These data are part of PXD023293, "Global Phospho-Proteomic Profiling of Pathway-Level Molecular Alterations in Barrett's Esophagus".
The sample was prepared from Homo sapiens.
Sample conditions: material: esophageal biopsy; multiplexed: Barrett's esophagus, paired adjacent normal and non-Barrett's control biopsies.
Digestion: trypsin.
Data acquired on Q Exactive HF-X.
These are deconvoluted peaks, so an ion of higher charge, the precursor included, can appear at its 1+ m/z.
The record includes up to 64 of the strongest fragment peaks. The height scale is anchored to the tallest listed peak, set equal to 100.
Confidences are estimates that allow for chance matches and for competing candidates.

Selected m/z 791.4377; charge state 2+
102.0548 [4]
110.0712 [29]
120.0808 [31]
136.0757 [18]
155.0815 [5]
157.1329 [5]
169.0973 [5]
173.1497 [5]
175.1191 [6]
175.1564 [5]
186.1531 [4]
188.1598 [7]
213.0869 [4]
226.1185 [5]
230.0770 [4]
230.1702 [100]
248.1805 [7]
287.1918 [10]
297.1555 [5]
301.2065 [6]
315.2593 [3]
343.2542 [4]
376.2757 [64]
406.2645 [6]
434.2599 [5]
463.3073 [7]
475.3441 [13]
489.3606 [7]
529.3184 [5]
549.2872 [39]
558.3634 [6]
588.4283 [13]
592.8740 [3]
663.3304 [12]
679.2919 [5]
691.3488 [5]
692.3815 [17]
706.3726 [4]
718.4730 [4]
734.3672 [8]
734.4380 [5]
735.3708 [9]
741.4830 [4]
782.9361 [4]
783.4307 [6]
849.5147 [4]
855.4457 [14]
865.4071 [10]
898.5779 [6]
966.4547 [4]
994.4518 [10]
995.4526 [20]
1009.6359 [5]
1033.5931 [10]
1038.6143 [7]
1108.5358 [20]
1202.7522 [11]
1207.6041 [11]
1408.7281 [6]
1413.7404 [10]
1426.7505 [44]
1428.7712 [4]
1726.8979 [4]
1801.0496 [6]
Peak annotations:
376.28  y1
475.34  y2
588.43  y3
1033.59  y7
287.19  b1
434.26  b2
549.29  b3
663.33  b4
734.37  b5
865.41  b6
994.45  b7
406.26  a2
706.37  a5
966.45  a7
102.05  imm E
120.08  imm F
230.17  intact tag
Interpretation: (+229.16)-GFDNAMELVK(+229.16)
Confidence in the match: 99%
PTMs: a TMT 6/10/11-plex tag on the N-terminus and a TMT 6/10/11-plex tag on K10
Formula: C65[13C]8H118N14[15N]2O20S
Mass error: -1.9 ppm
Backbone bonds with an ion: 9 of 9
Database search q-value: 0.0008
From protein: FYVE, RhoGEF and PH domain-containing protein 4 (FGD4, Q96M96)
Organism: Homo sapiens
Neutral mass: 1580.861 Da
Order not shown by the fragments: none